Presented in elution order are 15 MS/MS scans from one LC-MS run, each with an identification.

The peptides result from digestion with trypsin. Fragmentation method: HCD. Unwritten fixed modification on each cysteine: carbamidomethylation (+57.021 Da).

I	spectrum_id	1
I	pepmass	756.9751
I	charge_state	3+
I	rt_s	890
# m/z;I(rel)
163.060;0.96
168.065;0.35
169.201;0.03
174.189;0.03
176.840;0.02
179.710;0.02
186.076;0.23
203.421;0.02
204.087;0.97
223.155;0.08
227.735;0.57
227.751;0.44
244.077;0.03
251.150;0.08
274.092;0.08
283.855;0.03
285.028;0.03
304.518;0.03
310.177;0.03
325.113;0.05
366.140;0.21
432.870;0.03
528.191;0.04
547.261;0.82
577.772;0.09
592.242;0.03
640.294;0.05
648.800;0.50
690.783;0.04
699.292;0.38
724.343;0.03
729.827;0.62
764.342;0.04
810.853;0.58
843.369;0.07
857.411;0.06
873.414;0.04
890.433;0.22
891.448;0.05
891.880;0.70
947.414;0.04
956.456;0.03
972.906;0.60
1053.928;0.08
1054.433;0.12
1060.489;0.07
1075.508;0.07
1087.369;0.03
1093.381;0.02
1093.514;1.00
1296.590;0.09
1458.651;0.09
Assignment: HIN[+1378.4757]ESYK (fairly confident, 90%)
Modified residues: an N-glycan of composition HexNAc2Hex6 on N3; Calculated mass: 2267.9051 Da; Bonds covered: 2 of 6
Peak identities:
y2 310.177
y5 640.294
b2 251.150
a2 223.155
HexNAc-2H2O oxonium 168.065
HexNAc-H2O oxonium 186.076
HexNAc oxonium 204.087
HexHexNAc oxonium 366.140
Y2+++ 432.870
Hex2HexNAc oxonium 528.191
Y1++ 547.261
Y2++ 648.800
Y3++ 729.827
Y4++ 810.853
Y0 890.433
Y5++ 891.880
Y1 1093.514
Y2 1296.590
Y3 1458.651

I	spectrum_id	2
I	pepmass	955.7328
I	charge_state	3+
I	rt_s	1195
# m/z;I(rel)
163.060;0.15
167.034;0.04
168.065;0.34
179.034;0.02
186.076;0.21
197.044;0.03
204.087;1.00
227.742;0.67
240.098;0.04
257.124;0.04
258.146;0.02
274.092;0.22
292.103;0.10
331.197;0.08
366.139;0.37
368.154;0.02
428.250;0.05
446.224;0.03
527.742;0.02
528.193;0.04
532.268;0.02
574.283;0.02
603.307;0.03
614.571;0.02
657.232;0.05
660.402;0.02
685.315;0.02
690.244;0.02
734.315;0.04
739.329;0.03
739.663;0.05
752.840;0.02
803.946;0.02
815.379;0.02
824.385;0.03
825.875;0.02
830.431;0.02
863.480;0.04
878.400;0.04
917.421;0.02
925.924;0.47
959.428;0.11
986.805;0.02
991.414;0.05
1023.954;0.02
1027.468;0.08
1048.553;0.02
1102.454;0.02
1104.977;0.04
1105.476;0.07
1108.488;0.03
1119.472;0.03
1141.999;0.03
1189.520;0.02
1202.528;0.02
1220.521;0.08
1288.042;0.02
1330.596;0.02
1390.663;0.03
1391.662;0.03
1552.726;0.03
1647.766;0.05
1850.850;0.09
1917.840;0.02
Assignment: VTNLTQEQCQDPSK plus an N-glycan near 1216 Da; its composition is open, taking the precursor as the M+1 isotope peak (fairly confident, 90%)
Peak identities:
y3 331.197
y4 446.224
y5 574.283
y6 734.315
y8 991.414
y9 1119.472
y10 1220.521
b4 428.250
y9-NH3 1102.454
HexNAc-2H2O oxonium 168.065
HexNAc-H2O oxonium 186.076
HexNAc oxonium 204.087
HexHexNAc oxonium 366.139
Hex2HexNAc oxonium 528.193
Y2+++ 685.315
Y3+++ 739.329
Y0++ 824.385
Y1++ 925.924
Y2++ 1027.468
Y3++ 1108.488
Y4++ 1189.520
Y0 1647.766
Y1 1850.850
Y3+++ 13C 739.663

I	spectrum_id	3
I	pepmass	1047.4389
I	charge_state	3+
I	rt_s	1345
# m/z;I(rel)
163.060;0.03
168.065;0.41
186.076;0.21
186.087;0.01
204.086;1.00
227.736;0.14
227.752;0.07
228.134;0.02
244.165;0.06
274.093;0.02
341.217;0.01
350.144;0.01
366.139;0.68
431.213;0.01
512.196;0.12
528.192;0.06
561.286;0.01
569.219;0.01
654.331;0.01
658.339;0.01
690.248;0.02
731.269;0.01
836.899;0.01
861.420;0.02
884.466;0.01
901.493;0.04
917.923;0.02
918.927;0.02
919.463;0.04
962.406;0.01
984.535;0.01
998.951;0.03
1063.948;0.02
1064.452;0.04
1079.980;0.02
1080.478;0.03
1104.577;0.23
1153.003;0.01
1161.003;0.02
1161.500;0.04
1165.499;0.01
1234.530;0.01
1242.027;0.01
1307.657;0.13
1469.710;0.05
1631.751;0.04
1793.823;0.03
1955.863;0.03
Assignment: LNLTTDPK plus an N-glycan near 2239 Da; its composition is open (fairly confident, 90%)
Peak identities:
y2 244.165
y5 561.286
b2 228.134
b3 341.217
b6 658.339
HexNAc-2H2O oxonium 168.065
HexNAc-H2O oxonium 186.076
HexNAc oxonium 204.086
HexHexNAc oxonium 366.139
HexHexNAcFuc oxonium 512.196
Hex2HexNAc oxonium 528.192
Y2++ 654.331
Y0 901.493
Y1 1104.577
Y2 1307.657
Y3 1469.710
Y4 1631.751
Y5 1793.823
internal LTTD 431.213

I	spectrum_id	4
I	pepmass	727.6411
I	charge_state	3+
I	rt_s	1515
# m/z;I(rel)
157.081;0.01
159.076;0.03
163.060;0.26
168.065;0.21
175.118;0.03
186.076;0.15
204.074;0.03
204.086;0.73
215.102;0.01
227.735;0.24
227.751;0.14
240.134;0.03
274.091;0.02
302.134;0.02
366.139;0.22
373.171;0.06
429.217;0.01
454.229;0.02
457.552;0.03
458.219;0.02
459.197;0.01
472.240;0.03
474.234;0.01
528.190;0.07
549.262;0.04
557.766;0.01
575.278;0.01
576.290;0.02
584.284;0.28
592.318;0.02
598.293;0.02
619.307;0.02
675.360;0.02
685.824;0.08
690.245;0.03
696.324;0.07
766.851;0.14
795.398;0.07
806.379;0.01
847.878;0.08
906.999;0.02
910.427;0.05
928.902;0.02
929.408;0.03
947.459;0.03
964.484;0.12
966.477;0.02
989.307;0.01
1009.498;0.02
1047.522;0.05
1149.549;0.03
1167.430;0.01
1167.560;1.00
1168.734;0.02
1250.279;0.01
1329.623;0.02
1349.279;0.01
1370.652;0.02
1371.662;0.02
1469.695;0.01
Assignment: ASVDVFGN[+1216.4229]R (fairly confident, 90%)
Modified residues: an N-glycan of composition HexNAc2Hex5 on N8; Calculated mass: 2179.9003 Da; Bonds covered: 5 of 8
Peak identities:
y1 175.118
y5 592.318
b2 159.076
b4 373.171
b5 472.240
b6 619.307
b3-H2O 240.134
b5-H2O 454.229
HexNAc-2H2O oxonium 168.065
HexNAc-H2O oxonium 186.076
HexNAc oxonium 204.086
HexHexNAc oxonium 366.139
Y2+++ 457.552
Hex2HexNAc oxonium 528.190
Y1++ 584.284
Y2++ 685.824
Y3++ 766.851
Y4++ 847.878
Y5++ 928.902
Y0 964.484
Y1 1167.560
Y2 1370.652
internal VD 215.102
internal SVD 302.134
Y5++ 13C 929.408
Y2 13C 1371.662

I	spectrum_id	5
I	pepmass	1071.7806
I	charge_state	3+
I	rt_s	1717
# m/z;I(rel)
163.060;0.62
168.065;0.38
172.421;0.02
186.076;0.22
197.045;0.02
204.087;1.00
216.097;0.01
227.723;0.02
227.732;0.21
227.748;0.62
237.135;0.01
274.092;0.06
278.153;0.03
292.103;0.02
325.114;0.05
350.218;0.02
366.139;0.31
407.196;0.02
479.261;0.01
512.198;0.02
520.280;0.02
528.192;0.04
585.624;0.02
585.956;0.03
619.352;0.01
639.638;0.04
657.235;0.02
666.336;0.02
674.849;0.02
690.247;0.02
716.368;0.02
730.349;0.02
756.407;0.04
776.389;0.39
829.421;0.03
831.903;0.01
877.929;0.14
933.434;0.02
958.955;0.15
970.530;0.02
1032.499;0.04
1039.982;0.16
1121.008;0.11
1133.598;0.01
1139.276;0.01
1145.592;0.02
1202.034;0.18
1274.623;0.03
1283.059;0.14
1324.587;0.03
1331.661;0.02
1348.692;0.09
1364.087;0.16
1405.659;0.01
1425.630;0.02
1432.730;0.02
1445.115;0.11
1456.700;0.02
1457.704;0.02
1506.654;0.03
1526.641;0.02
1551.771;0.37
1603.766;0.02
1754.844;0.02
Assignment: TNYTLHVIEMK with an N-glycan of about 1865 Da, composition not settled (fairly confident, 90%)
Peak identities:
y2 278.153
y3 407.196
y4 520.280
y5 619.352
y6 756.407
y8 970.530
y9 1133.598
b2 216.097
b6 730.349
b7 829.421
HexNAc-2H2O oxonium 168.065
HexNAc-H2O oxonium 186.076
HexNAc oxonium 204.087
HexHexNAc oxonium 366.139
Hex2HexNAc oxonium 528.192
Y2+++ 585.624
Y3+++ 639.638
Y0++ 674.849
Y1++ 776.389
Y2++ 877.929
Y3++ 958.955
Y4++ 1039.982
Y5++ 1121.008
Y0 1348.692
Y1 1551.771
Y2 1754.844
internal HV 237.135
internal LHV 350.218
internal HVIE 479.261
Y2+++ 13C 585.956

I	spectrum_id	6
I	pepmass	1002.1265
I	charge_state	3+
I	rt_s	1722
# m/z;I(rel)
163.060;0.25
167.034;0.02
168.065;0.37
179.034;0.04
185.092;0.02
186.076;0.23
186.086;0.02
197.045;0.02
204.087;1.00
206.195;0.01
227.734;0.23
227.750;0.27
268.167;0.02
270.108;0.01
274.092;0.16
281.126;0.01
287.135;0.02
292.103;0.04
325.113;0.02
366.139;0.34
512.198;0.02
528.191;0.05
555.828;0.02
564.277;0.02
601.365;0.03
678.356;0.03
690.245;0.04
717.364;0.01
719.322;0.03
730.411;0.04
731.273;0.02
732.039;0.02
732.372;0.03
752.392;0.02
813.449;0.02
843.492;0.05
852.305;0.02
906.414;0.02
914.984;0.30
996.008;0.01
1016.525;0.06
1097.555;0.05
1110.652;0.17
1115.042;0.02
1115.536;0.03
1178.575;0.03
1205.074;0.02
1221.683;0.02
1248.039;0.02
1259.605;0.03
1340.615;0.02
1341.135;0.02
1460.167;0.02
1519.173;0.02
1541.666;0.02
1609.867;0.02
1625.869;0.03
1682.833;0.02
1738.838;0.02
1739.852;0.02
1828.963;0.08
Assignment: ANTTQPGIIEGGQVLK, glycosylated (about 1378 Da of glycan, composition uncertain) (fairly confident, 90%)
Peak identities:
y6 601.365
y7 730.411
y8 843.492
y11 1110.652
y11++ 555.828
b2 186.086
b3 287.135
y12-NH3 1221.683
b3-NH3 270.108
HexNAc-2H2O oxonium 168.065
HexNAc-H2O oxonium 186.076
HexNAc oxonium 204.087
HexHexNAc oxonium 366.139
Hex2HexNAc oxonium 528.191
Y3+++ 732.039
Y0++ 813.449
Y1++ 914.984
Y2++ 1016.525
Y3++ 1097.555
Y4++ 1178.575
Y5++ 1259.605
Y0 1625.869
Y1 1828.963
internal PGI 268.167
Y3+++ 13C 732.372

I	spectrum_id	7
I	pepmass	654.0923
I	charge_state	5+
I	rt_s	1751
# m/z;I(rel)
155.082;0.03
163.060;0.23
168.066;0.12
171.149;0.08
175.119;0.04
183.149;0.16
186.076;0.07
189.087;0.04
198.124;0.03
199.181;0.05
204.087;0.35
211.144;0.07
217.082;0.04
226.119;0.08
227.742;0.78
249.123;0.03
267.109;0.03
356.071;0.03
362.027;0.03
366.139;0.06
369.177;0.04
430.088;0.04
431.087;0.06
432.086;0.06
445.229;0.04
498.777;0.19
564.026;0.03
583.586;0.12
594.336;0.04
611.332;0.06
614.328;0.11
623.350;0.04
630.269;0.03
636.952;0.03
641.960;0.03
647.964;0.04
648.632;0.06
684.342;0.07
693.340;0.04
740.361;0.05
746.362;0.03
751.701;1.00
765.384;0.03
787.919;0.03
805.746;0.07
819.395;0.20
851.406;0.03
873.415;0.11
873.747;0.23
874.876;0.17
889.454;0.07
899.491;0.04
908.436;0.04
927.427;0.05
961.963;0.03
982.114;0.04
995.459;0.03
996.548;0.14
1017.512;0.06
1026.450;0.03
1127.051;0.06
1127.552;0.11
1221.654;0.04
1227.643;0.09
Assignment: HEN[+1216.4229]NTNLPIQHEFSLTR (fairly confident, 90%)
Modified residues: an N-glycan of composition HexNAc2Hex5 on N3; Calculated mass: 3265.4257 Da; Bonds covered: 6 of 16
Peak identities:
y1 175.119
y5 623.350
y7 889.454
y7++ 445.229
y8 1017.512
y10 1227.643
y10++ 614.328
b2 267.109
HexNAc-2H2O oxonium 168.066
HexNAc-H2O oxonium 186.076
HexNAc oxonium 204.087
HexHexNAc oxonium 366.139
Y1++++ 564.026
Y1+++ 751.701
Y2+++ 819.395
Y3+++ 873.415
Y4+++ 927.427
Y1++ 1127.051
internal LP-CO 183.149
internal LP 211.144
Y3+++ 13C 873.747
Y1++ 13C 1127.552

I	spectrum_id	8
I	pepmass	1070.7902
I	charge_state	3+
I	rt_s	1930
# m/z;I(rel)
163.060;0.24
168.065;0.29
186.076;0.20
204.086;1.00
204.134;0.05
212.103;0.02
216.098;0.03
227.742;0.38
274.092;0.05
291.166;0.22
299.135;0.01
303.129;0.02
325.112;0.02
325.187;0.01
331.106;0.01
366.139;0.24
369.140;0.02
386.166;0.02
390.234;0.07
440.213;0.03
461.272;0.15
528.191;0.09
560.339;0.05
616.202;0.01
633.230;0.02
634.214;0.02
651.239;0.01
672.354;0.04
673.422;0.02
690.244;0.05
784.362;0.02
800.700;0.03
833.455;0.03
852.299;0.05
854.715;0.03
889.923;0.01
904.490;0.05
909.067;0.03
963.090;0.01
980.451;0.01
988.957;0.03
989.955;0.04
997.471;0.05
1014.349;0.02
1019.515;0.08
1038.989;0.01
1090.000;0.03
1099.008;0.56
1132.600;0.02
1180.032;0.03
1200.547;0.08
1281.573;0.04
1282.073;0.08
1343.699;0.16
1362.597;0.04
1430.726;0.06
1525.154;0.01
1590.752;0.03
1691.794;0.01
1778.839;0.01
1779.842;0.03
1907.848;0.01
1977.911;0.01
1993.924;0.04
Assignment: TNSTCSPNLDACLVAVSGK plus an N-glycan near 1216 Da; its composition is open (fairly confident, 90%)
Peak identities:
y2 204.134
y3 291.166
y4 390.234
y5 461.272
y6 560.339
y7 673.422
y8 833.455
y9 904.490
y10 1019.515
y11 1132.600
y13 1343.699
y13++ 672.354
y14 1430.726
y15 1590.752
y16 1691.794
y17 1778.839
y17++ 889.923
b2 216.098
b3 303.129
b6 651.239
b4-H2O 386.166
b6-H2O 633.230
b6-NH3 634.214
HexNAc-2H2O oxonium 168.065
HexNAc-H2O oxonium 186.076
HexNAc oxonium 204.086
HexHexNAc oxonium 366.139
Hex2HexNAc oxonium 528.191
Y2+++ 800.700
Y3+++ 854.715
Y0++ 997.471
Y1++ 1099.008
Y2++ 1200.547
Y3++ 1281.573
Y4++ 1362.597
Y0 1993.924
internal PN 212.103
internal SPN 299.135
internal PNL 325.187
internal PNLD 440.213
Y3++ 13C 1282.073
y17 13C 1779.842

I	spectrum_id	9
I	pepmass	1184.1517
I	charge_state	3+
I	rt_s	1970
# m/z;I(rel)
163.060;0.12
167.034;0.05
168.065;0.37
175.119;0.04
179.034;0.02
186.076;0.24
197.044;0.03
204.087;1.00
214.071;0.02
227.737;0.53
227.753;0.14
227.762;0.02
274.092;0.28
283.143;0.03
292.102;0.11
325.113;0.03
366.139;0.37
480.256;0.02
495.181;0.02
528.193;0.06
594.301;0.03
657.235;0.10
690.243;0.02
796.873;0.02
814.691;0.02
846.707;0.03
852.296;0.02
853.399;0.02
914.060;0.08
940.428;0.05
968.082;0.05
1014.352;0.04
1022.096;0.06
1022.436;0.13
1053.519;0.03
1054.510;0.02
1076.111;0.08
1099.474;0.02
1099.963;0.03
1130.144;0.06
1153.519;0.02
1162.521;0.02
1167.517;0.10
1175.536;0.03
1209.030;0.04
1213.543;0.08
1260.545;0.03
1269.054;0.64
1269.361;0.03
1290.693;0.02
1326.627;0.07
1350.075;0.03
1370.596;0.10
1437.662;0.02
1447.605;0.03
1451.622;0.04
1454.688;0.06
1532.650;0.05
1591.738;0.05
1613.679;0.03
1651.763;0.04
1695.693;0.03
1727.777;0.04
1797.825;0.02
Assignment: FYNCSAHQLCLSCVNSAFR plus an N-glycan near 1216 Da; its composition is open (fairly confident, 90%)
Peak identities:
y1 175.119
y4 480.256
y5 594.301
y7 853.399
y8 940.428
y9 1053.519
y10 1213.543
y11 1326.627
y12 1454.688
y13 1591.738
y12-NH3 1437.662
a2 283.143
HexNAc-2H2O oxonium 168.065
HexNAc-H2O oxonium 186.076
HexNAc oxonium 204.087
HexHexNAc oxonium 366.139
Hex2HexNAc oxonium 528.193
Y2+++ 914.060
Y3+++ 968.082
Y4+++ 1022.096
Y5+++ 1076.111
Y0++ 1167.517
Y1++ 1269.054
Y2++ 1370.596
Y3++ 1451.622
Y4++ 1532.650
Y5++ 1613.679
Y4+++ 13C 1022.436

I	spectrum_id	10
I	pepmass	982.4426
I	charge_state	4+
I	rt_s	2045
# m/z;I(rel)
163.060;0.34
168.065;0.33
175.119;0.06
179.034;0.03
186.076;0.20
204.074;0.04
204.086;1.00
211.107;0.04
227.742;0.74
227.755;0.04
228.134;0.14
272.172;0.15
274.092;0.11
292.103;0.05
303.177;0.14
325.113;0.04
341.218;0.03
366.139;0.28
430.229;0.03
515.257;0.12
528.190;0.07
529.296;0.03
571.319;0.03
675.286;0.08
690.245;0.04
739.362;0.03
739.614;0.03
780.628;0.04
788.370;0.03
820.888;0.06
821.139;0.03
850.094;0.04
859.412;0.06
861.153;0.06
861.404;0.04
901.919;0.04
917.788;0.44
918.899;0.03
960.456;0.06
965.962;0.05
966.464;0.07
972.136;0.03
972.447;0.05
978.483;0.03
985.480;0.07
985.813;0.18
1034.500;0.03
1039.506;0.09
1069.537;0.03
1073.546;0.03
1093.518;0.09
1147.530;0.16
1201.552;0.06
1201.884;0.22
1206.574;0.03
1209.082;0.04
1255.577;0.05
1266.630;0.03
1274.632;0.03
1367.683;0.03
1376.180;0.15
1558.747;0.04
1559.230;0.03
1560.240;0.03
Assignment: VQLESQVHGVHFNITAICPDGAR with an N-glycan of about 1378 Da, composition not settled (fairly confident, 90%)
Peak identities:
y1 175.119
y3 303.177
y5 515.257
y6 675.286
y7 788.370
y8 859.412
y9 960.456
y10 1073.546
b2 228.134
b3 341.218
b2-NH3 211.107
HexNAc-2H2O oxonium 168.065
HexNAc-H2O oxonium 186.076
HexNAc oxonium 204.086
HexHexNAc oxonium 366.139
Hex2HexNAc oxonium 528.190
Y2++++ 739.362
Y0+++ 850.094
Y1+++ 917.788
Y2+++ 985.480
Y3+++ 1039.506
Y4+++ 1093.518
Y5+++ 1147.530
Y0++ 1274.632
Y1++ 1376.180
Y3++ 1558.747
Y2++++ 13C 739.614
Y2+++ 13C 985.813

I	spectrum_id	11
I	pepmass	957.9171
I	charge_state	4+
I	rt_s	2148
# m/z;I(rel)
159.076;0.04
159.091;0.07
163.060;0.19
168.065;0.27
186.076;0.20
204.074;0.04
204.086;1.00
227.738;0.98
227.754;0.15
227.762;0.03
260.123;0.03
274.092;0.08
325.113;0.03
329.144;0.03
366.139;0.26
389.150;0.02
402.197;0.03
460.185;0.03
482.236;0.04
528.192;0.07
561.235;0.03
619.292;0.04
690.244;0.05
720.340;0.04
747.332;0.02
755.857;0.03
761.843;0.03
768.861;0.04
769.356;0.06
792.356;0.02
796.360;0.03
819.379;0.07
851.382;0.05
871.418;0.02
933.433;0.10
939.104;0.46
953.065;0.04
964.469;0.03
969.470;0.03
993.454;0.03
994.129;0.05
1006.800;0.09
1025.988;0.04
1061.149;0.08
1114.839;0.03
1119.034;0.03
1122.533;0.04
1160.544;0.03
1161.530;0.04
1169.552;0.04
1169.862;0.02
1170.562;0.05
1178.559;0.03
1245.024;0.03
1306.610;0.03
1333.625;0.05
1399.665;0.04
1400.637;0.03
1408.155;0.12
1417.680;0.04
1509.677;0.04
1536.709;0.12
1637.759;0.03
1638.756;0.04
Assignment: TGTSMTSVNWLTPN[+1216.4229]GTLMTHGSYR (fairly confident, 90%)
Modified residues: an N-glycan of composition HexNAc2Hex5 on N14; Calculated mass: 3827.6388 Da; Bonds covered: 10 of 23
Peak identities:
y4 482.236
y5 619.292
y6 720.340
y7 851.382
y8 964.469
y10 1122.533
y12 1333.625
b2 159.076
b3 260.123
b11 1178.559
b4-H2O 329.144
b5-H2O 460.185
b6-H2O 561.235
b8-H2O 747.332
b11-H2O 1160.544
b11-NH3 1161.530
HexNAc-2H2O oxonium 168.065
HexNAc-H2O oxonium 186.076
HexNAc oxonium 204.086
HexHexNAc oxonium 366.139
Hex2HexNAc oxonium 528.192
Y0+++ 871.418
Y1+++ 939.104
Y2+++ 1006.800
Y4+++ 1114.839
Y0++ 1306.610
Y1++ 1408.155
Y2++ 1509.677
internal TSVN 402.197
imm(W) 159.091

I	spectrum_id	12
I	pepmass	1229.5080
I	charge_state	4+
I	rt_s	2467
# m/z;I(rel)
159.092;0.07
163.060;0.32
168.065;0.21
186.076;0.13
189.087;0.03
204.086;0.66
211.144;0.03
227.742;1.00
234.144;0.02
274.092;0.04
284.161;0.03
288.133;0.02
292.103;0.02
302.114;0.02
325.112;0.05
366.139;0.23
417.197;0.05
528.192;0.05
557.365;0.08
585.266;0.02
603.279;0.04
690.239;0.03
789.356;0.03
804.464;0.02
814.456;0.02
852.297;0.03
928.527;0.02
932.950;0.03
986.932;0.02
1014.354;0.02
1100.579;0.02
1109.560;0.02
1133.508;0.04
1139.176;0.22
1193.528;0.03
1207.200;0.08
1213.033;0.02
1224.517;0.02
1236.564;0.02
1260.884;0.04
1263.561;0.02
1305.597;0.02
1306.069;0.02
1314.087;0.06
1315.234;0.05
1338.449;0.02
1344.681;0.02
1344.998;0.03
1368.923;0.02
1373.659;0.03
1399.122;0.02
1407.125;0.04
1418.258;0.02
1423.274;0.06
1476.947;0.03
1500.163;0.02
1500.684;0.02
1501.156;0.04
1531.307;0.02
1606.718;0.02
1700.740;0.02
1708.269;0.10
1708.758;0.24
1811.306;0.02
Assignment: TSLDWWTTDTCNMINGTDGDSFHPLISK plus an N-glycan near 1703 Da; its composition is open (fairly confident, 90%)
Peak identities:
y2 234.144
y5 557.365
y8 928.527
y10 1100.579
y13 1373.659
y23++ 1305.597
b2 189.087
b4 417.197
b5 603.279
b6 789.356
b3-H2O 284.161
b5-H2O 585.266
HexNAc-2H2O oxonium 168.065
HexNAc-H2O oxonium 186.076
HexNAc oxonium 204.086
HexHexNAc oxonium 366.139
Hex2HexNAc oxonium 528.192
Y1+++ 1139.176
Y3+++ 1260.884
Y5+++ 1368.923
Y0++ 1606.718
Y1++ 1708.269
internal PL 211.144
internal WT 288.133
internal DW 302.114
imm(W) 159.092
Y1++ 13C 1708.758

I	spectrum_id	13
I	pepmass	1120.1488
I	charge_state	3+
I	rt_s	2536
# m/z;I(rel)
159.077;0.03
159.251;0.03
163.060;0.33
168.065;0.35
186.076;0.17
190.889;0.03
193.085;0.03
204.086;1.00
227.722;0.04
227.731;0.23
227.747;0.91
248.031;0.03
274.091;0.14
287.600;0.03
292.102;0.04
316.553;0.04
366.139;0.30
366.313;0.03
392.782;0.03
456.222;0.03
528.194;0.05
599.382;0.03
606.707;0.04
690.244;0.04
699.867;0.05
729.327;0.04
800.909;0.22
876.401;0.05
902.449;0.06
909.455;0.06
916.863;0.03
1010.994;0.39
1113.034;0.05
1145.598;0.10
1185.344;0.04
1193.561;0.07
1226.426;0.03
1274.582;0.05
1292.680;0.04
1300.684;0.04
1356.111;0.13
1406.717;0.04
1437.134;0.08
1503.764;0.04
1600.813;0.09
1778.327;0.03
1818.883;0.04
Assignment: SAFDPPNFPICLLGNR with an N-glycan of about 1541 Da, composition not settled (fairly confident, 90%)
Peak identities:
y11 1300.684
b2 159.077
b7 729.327
b8 876.401
HexNAc-2H2O oxonium 168.065
HexNAc-H2O oxonium 186.076
HexNAc oxonium 204.086
HexHexNAc oxonium 366.139
Hex2HexNAc oxonium 528.194
Y0++ 909.455
Y1++ 1010.994
Y3++ 1193.561
Y4++ 1274.582
internal PPNF 456.222

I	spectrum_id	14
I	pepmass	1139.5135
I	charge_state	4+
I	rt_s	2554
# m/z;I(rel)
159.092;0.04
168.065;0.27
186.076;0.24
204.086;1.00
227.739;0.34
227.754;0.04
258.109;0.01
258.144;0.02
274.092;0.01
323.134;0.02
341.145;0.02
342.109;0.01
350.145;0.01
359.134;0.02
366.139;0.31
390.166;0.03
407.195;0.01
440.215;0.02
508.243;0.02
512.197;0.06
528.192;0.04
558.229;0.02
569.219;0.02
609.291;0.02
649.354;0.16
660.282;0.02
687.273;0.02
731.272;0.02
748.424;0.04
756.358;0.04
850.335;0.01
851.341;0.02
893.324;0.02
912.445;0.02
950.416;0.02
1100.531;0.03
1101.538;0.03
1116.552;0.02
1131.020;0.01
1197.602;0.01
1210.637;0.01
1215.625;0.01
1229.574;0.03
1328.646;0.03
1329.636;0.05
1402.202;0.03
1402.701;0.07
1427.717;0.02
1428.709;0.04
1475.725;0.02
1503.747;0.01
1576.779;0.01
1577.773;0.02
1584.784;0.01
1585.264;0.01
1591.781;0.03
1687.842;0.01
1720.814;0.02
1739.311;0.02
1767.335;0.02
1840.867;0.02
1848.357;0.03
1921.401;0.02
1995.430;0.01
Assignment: EQTVSDPFLVVSNTSTFVPYEIK carrying about 1955 Da of N-glycan of unsettled composition (fairly confident, 90%)
Peak identities:
y5 649.354
y6 748.424
b2 258.109
b6 660.282
b10 1116.552
b11 1215.625
b3-H2O 341.145
b4-H2O 440.215
HexNAc-2H2O oxonium 168.065
HexNAc-H2O oxonium 186.076
HexNAc oxonium 204.086
NeuAc-H2O oxonium 274.092
HexHexNAc oxonium 366.139
Hex2HexNAc oxonium 528.192
Y1++ 1402.202
Y2++ 1503.747
internal PYE 390.166
Y1++ 13C 1402.701

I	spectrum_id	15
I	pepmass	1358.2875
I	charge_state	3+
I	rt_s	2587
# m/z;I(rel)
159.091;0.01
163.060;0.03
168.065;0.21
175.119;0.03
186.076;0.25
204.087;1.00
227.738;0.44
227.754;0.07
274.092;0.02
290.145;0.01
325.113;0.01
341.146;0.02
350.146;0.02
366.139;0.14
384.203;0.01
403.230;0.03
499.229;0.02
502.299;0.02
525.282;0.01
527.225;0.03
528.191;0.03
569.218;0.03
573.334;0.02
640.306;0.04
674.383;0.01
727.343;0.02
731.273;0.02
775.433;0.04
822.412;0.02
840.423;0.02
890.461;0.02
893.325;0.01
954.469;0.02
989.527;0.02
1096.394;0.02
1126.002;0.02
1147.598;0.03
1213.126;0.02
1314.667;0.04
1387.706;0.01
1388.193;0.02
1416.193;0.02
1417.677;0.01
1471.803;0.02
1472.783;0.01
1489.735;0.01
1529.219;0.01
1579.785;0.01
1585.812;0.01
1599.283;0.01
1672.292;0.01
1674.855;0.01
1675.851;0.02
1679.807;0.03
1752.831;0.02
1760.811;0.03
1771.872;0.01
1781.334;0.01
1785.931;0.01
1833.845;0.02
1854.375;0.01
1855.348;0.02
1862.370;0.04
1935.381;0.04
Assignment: DPAGWLSINPINGTVDTTAVLDR with an N-glycan of about 1648 Da, composition not settled (fairly confident, 90%)
Peak identities:
y1 175.119
y2 290.145
y3 403.230
y4 502.299
y5 573.334
y6 674.383
y7 775.433
y8 890.461
y9 989.527
y11 1147.598
y15 1585.812
y17 1785.931
b4 341.146
b5 527.225
b6 640.306
b7 727.343
b8 840.423
b9 954.469
b8-H2O 822.412
a5 499.229
HexNAc-2H2O oxonium 168.065
HexNAc-H2O oxonium 186.076
HexNAc oxonium 204.087
HexHexNAc oxonium 366.139
Hex2HexNAc oxonium 528.191
Y0++ 1213.126
Y1++ 1314.667
Y1+Fuc++ 1387.706
Y2++ 1416.193
internal PAGWL 525.282
imm(W) 159.091